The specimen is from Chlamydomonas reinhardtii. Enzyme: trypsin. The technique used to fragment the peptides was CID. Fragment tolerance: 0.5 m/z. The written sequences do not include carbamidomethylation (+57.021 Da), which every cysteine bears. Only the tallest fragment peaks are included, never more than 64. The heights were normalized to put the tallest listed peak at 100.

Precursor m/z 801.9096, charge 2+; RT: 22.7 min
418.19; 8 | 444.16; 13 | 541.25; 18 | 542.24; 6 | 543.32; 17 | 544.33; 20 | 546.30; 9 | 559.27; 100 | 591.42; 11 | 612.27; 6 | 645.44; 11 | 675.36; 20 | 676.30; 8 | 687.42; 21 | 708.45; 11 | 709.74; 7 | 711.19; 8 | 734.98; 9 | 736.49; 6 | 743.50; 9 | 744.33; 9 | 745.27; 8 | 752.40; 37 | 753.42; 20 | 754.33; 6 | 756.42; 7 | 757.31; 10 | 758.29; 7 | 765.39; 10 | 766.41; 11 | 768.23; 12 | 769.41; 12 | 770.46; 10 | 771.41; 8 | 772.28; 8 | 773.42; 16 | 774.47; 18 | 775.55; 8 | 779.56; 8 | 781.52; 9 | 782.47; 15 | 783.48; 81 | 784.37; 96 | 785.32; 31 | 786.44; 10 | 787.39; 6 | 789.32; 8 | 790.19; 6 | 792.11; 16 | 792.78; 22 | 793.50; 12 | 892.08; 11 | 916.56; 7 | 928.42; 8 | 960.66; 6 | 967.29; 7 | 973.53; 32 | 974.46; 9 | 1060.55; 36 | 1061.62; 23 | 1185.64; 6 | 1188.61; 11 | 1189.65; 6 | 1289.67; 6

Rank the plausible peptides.
1. LAETQSGLQEQTAAR (very high, 99%)

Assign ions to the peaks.
- 418.19: y4
- 543.32: b5
- 546.30: y5
- 612.27: b6-H2O
- 645.44: y12++
- 675.36: y6
- 676.30: y6 isotope
- 687.42: b7
- 736.49: y14-H2O++
- 782.47: b8-H2O
- 783.48: b8-NH3
- 792.78: precursor-H2O++
- 916.56: y8
- 928.42: b9
- 973.53: y9
- 974.46: y9 isotope
- 1060.55: y10
- 1061.62: y10 isotope
- 1185.64: b11
- 1188.61: y11
- 1189.65: y11 isotope
- 1289.67: y12

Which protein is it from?
Kinesin motor domain-containing protein (CHLRE_03g164050v5, A0A2K3DWL0), residues 829 to 843.

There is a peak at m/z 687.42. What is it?
m/z 687.42 is assigned as b7, that is, the first 7 residues (LAETQSG), charge 1+.